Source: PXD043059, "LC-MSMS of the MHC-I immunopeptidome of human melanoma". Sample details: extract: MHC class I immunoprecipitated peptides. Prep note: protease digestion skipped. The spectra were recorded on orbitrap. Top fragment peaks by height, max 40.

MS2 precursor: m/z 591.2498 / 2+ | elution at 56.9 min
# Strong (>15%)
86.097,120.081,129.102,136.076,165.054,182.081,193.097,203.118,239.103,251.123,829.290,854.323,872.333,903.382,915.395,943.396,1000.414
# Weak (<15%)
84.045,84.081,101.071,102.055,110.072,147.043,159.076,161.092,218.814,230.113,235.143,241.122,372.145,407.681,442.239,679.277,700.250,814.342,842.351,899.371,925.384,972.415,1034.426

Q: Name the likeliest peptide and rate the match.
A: FMERDYTGY
Confidence: 99%

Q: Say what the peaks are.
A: immonium E-H2O at 84.045; immonium E at 102.055; immonium F at 120.081; immonium Y at 136.076; TG internal at 159.076; y1 at 182.081; y2 at 239.103; a2 at 251.123; b6 at 842.351; y7 at 903.382; b7-H2O at 925.384; b7 at 943.396; b8 at 1000.414; y8 at 1034.426

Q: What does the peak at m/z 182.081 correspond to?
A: m/z 182.081 is due to y1, that is, the last residue (Y), charge 1+.